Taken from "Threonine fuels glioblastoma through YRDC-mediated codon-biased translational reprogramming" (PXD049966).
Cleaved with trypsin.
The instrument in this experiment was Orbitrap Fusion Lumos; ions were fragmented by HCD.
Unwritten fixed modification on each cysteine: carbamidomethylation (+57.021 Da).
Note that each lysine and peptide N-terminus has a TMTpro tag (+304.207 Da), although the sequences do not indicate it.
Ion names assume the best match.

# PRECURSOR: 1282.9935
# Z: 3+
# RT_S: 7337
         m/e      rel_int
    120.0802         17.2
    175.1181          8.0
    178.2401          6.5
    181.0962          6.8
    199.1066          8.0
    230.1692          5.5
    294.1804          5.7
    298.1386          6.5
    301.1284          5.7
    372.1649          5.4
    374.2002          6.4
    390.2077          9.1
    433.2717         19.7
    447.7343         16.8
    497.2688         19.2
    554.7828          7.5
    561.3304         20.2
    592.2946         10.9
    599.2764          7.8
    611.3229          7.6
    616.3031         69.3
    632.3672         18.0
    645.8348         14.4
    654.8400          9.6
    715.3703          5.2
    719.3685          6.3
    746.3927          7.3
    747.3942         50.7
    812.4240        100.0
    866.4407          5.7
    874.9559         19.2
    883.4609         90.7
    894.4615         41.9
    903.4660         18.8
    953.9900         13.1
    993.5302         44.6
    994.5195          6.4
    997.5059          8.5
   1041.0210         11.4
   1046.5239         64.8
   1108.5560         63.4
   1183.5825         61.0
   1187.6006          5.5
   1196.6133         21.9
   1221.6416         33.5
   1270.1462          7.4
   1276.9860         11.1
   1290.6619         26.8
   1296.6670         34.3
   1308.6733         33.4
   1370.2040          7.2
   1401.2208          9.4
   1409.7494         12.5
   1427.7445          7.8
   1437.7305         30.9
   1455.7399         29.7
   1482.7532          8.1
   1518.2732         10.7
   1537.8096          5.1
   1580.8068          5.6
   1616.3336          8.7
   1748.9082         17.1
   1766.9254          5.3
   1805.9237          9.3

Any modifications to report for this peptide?
Modifications to report: none.

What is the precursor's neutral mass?
3845.959 Da = 3 × (m/z − 1.00728).

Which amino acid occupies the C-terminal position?
R = arginine.

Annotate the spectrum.
ion	m/z
immonium F	120.0802
y1+	175.1181
int PT-H2O	181.0962
int PT	199.1066
int PVP	294.1804
int HY	301.1284
int HYA	372.1649
y3+	390.2077
b1+	433.2717
b2+	561.3304
y10++	592.2946
y5-NH3+	599.2764
y5+	616.3031
b3+	632.3672
y6+	715.3703
b4+	747.3942
y7+	812.4240
y8-NH3+	866.4407
y16++	874.9559
y8+	883.4609
b5+	894.4615
y17++	903.4660
y18++	953.9900
b6+	993.5302
y19++	997.5059
y20++	1041.0210
y9+	1046.5239
b7+	1108.5560
y10+	1183.5825
y23-H2O++	1187.6006
y23++	1196.6133
b8+	1221.6416
y24++	1270.1462
precursor-H2O+++	1276.9860
b9-H2O+	1290.6619
y11+	1296.6670
b9+	1308.6733
y26++	1370.2040
b24++	1401.2208
y12+	1409.7494
a10+	1427.7445
b10-H2O+	1437.7305
b10+	1455.7399
b25++	1482.7532
b26++	1518.2732
y14+	1537.8096
b28++	1616.3336
y16+	1748.9082
b13+	1766.9254
y17+	1805.9237

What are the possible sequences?
QQADFVDLSFPTISSTGPNGAIIHYAPVPETNR
ID confidence: 0.99

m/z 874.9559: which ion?
m/z 874.9559 represents y16++, namely the last 16 residues (PNGAIIHYAPVPETNR), charge 2+.

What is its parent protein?
Xaa-Pro aminopeptidase 1 (XPNPEP1, Q9NQW7), residues 372 to 404.

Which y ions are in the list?
y1, y3, y5, y6, y7, y8, y9, y10, y11, y12, y14, y16, y17, y18, y19, y20, y23, y24 and y26.